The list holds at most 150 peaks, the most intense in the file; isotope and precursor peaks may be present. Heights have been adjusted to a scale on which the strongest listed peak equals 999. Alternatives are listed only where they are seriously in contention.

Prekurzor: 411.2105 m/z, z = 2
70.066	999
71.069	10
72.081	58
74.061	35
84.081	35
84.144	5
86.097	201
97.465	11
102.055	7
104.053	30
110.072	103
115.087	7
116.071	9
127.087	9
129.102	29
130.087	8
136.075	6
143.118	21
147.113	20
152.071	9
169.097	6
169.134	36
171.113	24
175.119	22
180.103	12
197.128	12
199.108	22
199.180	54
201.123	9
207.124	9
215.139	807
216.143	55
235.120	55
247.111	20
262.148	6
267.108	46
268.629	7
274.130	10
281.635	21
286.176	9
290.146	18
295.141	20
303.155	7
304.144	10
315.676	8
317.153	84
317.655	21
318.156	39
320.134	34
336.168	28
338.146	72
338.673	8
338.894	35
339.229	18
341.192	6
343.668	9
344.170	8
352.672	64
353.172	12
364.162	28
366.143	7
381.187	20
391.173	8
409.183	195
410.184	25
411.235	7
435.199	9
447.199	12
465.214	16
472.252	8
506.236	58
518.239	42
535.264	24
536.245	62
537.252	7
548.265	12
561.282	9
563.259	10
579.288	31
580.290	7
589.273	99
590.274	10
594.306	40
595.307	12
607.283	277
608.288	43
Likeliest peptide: TPHEAAPV
Confidence: almost certain
Modifications: none
Elemental formula: C36H56N10O12
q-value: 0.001
Observed mass: 820.406 Da
Peak labels:
| m/z | ion |
|---|---|
| 70.066 | Imm-P |
| 215.139 | y2 |
| 607.283 | b6 |
| 409.183 | HEAA internal |
| 110.072 | Imm-H |
| 589.273 | b6-H2O |
| 338.146 | HEA internal |
| 352.672 | b7²⁺ |
| 536.245 | b5 |
| 506.236 | PHEAA internal |
| 72.081 | Imm-V |
| 216.143 | y2 M+1 |
| 235.120 | PH internal |
| 267.108 | HE internal |
| 608.288 | b6 M+1 |
| 518.239 | b5-H2O |
| 74.061 | a1 |
| 320.134 | HEA-H2O internal |
| 579.288 | a6 |
| 364.162 | PHE internal |
| 336.168 | b3 |
| 410.184 | HEAA internal M+1 |
| 171.113 | a2 |
| 199.108 | b2 |
| 295.141 | b6-H2O²⁺ |
| 465.214 | b4 |
| 197.128 | y2-H2O |
| 447.199 | b4-H2O |
| 353.172 | b7²⁺ M+1 |
| 71.069 | Imm-P M+1 |
| 590.274 | b6-H2O M+1 |
| 304.144 | b6²⁺ |
| 207.124 | PH-CO internal |
| 435.199 | PHEA internal |
| 286.176 | y3 |
| 343.668 | b7-H2O²⁺ |
| 344.170 | b7-H2O²⁺ M+1 |
| 102.055 | Imm-E |
| 537.252 | b5 M+1 |
| 268.629 | b5²⁺ |
| 303.155 | y6-H2O²⁺ |
| 580.290 | a6 M+1 |
| 169.097 | AP internal |

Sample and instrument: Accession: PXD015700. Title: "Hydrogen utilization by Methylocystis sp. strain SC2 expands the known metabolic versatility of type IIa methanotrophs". organism=Methylocystis hydrogenophila. The sample: strain: SC2; material: cells. The enzyme used for digestion was trypsin. The peptides were measured on Q Exactive.